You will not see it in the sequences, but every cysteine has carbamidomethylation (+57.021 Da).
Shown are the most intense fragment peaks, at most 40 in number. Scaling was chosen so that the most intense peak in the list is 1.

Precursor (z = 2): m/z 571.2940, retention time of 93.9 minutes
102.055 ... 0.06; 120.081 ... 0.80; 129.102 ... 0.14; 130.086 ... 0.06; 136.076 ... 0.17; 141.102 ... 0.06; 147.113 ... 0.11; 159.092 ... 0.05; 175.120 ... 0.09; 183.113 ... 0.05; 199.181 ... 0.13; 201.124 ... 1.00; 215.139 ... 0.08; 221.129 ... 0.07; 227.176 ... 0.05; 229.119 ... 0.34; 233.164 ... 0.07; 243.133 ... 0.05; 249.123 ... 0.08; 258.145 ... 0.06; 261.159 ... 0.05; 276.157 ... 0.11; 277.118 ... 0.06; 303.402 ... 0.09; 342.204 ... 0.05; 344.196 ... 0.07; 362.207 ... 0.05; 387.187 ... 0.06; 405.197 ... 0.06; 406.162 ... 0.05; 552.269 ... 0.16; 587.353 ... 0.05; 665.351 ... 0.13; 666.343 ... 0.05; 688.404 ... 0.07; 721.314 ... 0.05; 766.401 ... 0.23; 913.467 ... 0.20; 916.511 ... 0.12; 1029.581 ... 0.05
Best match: DLFTLFEEK 0.99
PTMs: none | Chemical formula: C54H80N10O17 | Calculated monoisotopic mass: 1140.5703 Da | Precursor error: +2.8 ppm | Share of listed intensity explained: 78% | Cleavages seen: 7 of 8 | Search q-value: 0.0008 | Order taken from the database: D1-L2
Labelled peaks:
147.113	y1
276.157	y2
405.197	y3
552.269	y4
665.351	y5
766.401	y6
913.467	y7
229.119	b2
129.102	y1-H2O
130.086	y1-NH3
258.145	y2-H2O
387.187	y3-H2O
201.124	a2
215.139	int(TL)
221.129	int(FT-CO)
233.164	int(LF-CO)
249.123	int(FT)
261.159	int(LF)
277.118	int(FE)
344.196	int(LFT-H2O)
362.207	int(LFT)
406.162	int(FEE)
102.055	imm E
120.081	imm F

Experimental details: Protein cleavage by trypsin. Fragmentation type: HCD.